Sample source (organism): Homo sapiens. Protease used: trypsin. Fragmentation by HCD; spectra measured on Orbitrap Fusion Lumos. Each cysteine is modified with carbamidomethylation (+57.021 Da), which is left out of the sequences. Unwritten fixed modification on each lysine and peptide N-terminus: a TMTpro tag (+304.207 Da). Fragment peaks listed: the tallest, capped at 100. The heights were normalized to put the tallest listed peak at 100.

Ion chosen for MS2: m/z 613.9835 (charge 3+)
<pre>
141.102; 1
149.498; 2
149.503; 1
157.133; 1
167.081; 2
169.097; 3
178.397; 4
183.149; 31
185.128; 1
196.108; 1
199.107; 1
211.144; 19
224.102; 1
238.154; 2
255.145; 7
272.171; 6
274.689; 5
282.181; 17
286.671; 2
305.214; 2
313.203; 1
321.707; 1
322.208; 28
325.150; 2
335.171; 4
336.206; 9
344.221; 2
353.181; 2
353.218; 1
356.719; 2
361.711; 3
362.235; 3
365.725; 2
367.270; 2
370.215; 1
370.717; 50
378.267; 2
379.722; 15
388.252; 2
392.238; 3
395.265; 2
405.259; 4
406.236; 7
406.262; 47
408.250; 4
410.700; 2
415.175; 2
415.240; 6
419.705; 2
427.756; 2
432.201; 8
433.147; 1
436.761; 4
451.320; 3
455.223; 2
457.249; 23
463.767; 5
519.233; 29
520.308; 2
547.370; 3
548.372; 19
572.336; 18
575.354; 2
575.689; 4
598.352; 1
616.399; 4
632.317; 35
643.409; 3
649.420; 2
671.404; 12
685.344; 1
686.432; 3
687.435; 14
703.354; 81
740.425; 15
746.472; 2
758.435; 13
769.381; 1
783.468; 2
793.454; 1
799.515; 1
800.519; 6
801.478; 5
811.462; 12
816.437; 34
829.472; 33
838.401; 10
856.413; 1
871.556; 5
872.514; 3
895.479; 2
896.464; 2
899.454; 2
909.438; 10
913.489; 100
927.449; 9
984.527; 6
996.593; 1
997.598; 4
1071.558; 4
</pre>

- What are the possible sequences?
  TPS(ph)VSAPLALSCPR (fairly confident)

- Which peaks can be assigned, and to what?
  272.171 is y2 | 432.201 is y3 | 519.233 is y4 | 632.317 is y5 | 703.354 is y6 | 816.437 is y7 | 913.489 is y8 | 457.249 is y8^2+ | 984.527 is y9 | 1071.558 is y10 | 406.262 is b1 | 769.381 is b4 | 856.413 is b5 | 927.449 is b6 | 255.145 is y2-NH3 | 415.175 is y3-NH3 | 685.344 is y6-H2O | 895.479 is y8-H2O | 896.464 is y8-NH3 | 572.336 is b3-H3PO4 | 671.404 is b4-H3PO4 | 758.435 is b5-H3PO4 | 838.401 is b5-H2O | 829.472 is b6-H3PO4 | 909.438 is b6-H2O | 378.267 is a1 | 899.454 is a6 | 141.102 is internal AP-CO | 157.133 is internal LA-CO | 169.097 is internal AP | 183.149 is internal PL-CO | 185.128 is internal LA | 211.144 is internal PL | 282.181 is internal APL | 353.218 is internal APLA | 395.265 is internal PLAL | 305.214 is cleaved tag

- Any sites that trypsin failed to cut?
  No site was missed.

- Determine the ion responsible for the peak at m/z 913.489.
  m/z 913.489, ion y8, the last 8 residues (PLALSCPR), charge 1+.

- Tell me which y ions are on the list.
  y2, y3, y4, y5, y6, y7, y8, y9 and y10.